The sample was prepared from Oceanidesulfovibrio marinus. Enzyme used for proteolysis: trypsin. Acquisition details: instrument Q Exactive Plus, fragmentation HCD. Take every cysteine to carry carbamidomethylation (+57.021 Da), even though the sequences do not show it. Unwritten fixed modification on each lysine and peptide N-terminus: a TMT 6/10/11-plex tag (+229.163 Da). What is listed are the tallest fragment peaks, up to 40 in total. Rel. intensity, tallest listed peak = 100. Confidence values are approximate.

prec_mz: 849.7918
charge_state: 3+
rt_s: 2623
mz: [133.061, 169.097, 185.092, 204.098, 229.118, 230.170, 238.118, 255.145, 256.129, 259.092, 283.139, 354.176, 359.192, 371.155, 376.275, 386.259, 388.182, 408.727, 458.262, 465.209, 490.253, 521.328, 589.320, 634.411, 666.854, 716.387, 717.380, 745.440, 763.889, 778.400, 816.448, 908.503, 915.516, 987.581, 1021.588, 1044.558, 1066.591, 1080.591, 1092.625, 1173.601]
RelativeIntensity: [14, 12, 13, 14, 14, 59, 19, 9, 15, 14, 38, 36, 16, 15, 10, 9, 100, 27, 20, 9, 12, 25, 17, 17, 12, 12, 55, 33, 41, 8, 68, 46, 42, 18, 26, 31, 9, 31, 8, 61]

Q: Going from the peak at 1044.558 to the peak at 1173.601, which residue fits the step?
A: Gap 129.043: glutamate (E), residue mass 129.043.

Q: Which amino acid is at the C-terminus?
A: Asparagine (N)

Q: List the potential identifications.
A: MEVQVVEEPANALYKPSAN
Match confidence: secure, 99%

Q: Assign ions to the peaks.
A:
388.182 y4
816.448 b5
1173.601 b8
230.170 intact tag
717.380 b4
908.503 y6
915.516 b6
283.139 internal PAN
354.176 internal PANA
745.440 y5
1044.558 b7
1080.591 b15^2
1021.588 y7
521.328 internal YK
238.118 internal PSA-H2O
634.411 internal LYK
589.320 b3
371.155 y4-NH3
256.129 internal PSA
204.098 y2
229.118 internal EV
133.061 y1
259.092 internal EE
185.092 internal PS
490.253 b2
169.097 internal PA
1092.625 y8

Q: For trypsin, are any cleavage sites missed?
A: Zero missed sites.

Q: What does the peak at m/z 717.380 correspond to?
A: Ion: b4. m/z: 717.380. Corresponds to the first 4 residues (MEVQ), charge 1+.

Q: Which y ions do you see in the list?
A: y1, y2, y4, y5, y6, y7 and y8.

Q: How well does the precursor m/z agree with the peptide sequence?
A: The computed m/z is 849.7891; the error is therefore +3.1 ppm.